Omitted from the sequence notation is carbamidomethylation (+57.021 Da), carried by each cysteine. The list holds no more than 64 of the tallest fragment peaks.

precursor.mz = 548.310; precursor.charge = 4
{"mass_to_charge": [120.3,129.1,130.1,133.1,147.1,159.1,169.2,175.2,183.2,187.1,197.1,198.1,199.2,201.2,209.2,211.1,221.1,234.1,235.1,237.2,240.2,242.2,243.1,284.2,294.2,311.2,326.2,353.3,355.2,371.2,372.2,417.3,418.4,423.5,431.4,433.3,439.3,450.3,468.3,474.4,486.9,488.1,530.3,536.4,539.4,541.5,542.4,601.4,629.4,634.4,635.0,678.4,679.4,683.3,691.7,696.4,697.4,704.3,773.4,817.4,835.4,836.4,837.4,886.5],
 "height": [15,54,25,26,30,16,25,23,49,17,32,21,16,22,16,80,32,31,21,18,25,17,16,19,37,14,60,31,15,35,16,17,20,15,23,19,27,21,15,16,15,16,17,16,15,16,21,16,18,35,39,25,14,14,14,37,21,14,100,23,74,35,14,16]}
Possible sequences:
1) EKLPLDINPVVHPHGHIFK [98%]
Formula: C103H160N28O25
Calculated mass: 2189.2109 Da
Share of listed intensity explained: 35%
Cleavages seen: 11 of 18
Observed mass: 2189.211 Da
Residues the ladder does not order: E1-L3, L5-D6, P9-V10, P13-H14, G15-I17
Peak assignments: 147.1 [y1], 294.2 [y2], 601.4 [y5], 835.4 [y7], 418.4 [y7^2], 486.9 [y8^2], 536.4 [y9^2], 634.4 [y11^2], 691.7 [y12^2], 371.2 [b3], 468.3 [b4], 696.4 [b6], 129.1 [y1-H2O], 817.4 [y7-H2O], 240.2 [b2-H2O], 353.3 [b3-H2O], 450.3 [b4-H2O], 678.4 [b12^2 or b6-H2O], 697.4 [b6 iso1], 836.4 [y7 iso1]

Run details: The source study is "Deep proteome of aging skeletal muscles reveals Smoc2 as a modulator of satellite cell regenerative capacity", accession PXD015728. Species of origin: Homo sapiens. Enzyme used for proteolysis: trypsin. The spectra were recorded on Orbitrap Fusion Lumos. The fragment scans are low resolution (about ±0.5 m/z).